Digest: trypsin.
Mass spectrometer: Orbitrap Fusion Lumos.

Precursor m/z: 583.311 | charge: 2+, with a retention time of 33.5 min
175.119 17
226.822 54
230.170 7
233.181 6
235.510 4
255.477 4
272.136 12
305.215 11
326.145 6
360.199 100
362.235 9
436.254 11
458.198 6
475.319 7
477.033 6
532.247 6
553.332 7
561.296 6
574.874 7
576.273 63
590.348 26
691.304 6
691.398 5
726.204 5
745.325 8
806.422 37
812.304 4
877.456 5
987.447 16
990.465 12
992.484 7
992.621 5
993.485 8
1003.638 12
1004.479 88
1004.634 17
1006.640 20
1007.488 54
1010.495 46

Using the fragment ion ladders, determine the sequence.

From precursor m/z 583.311 and charge 2+, the neutral mass comes to 1164.607 Da.

y ladder as read from the C-terminus, with water plus a proton (19.018) as the base:
y1 175.119: +156.101 = R
y3 360.199: +185.080 = maybe A + N, or G + Q; order not shown
y5 576.273: +216.074 = maybe C + L/I, or D + T, or E + S; order not shown
y6 691.304: +115.031 = D
Between the last y ion and the whole peptide (MH+): 474.31 = maybe A + V, or G + L/I, after taking off the terminal +304.21; order not shown

The b-ion series, read from the N-terminus, with a start of 1.007 (one proton):
b1 362.235: +361.228 = G with the terminal +304.21
b2 475.319: +113.084 = L/I
b3 590.348: +115.029 = D
b4 691.398: +101.050 = T
b5 806.422: +115.024 = D
b6 877.456: +71.034 = A
What remains between the final b ion and the whole peptide (MH+, less water)? 270.15 = maybe N + R; order not shown

The complement of y 175.119 lies 114.05 from b 877.456: N

Match = (tmtpro)-GLDTDANR, mass (calc.) = 1164.606 Da. Note that the steps do not separate L from I.

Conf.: 0.99
Assignments:
175.119 y1
272.136 y2-NH3
305.215 intact tag
360.199 y3
362.235 b1
458.198 y4-NH3
475.319 b2
576.273 y5
590.348 b3
691.304 y6
691.398 b4
806.422 b5
877.456 b6